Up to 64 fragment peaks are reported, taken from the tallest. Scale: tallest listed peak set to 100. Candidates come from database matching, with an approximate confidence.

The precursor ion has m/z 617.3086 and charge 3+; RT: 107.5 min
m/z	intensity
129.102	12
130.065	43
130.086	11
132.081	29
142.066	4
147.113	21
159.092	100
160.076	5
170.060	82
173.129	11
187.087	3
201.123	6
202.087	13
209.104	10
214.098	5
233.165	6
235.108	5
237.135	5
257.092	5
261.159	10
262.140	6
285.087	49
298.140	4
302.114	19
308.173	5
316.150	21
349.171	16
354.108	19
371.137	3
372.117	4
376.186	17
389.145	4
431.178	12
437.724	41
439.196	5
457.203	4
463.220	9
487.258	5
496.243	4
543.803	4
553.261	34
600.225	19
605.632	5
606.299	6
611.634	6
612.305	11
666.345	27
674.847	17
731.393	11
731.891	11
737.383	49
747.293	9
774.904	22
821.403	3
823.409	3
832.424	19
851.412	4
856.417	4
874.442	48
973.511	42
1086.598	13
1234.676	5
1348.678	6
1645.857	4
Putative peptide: WDSLDFIVHAIGFSDK
How sure: 99%
Modifications: none | Calculated mass: 1848.9046 Da | Precursor mass error: -0.4 ppm | Backbone bonds with an ion: 14 of 15 | Organism: Paracoccus denitrificans | Order taken from the database: D5-F6
Assignments: 147.113 y1, 262.140 y2, 349.171 y3, 496.243 y4, 553.261 y5, 666.345 y6, 737.383 y7, 874.442 y8, 437.724 y8++, 973.511 y9, 487.258 y9++, 1086.598 y10, 543.803 y10++, 1348.678 y12, 674.847 y12++, 731.393 y13++, 774.904 y14++, 832.424 y15++, 302.114 b2, 389.145 b3, 129.102 y1-H2O, 130.086 y1-NH3, 823.409 y15-H2O++, 371.137 b3-H2O, 611.634 prec-NH3+++, 173.129 internal SL-CO, 201.123 internal SL, 209.104 internal HA, 233.165 internal FI-CO, 235.108 internal FS, 237.135 internal VH, 261.159 internal FI, 298.140 internal DSL-H2O, 308.173 internal VHA, 316.150 internal DSL, 376.186 internal LDF, 431.178 internal DSLD, 463.220 internal SLDF, 159.092 Imm-W, 731.891 y13++ isotope

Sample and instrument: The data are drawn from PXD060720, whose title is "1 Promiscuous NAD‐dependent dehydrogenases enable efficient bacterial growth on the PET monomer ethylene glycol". Source organism: Paracoccus denitrificans SD1. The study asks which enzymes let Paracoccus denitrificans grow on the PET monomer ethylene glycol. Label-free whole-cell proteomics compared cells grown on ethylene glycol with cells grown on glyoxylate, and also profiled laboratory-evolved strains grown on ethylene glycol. Experimental condition: material: cells. Protease used: trypsin. Instrument: Orbitrap Exploris 480, HCD.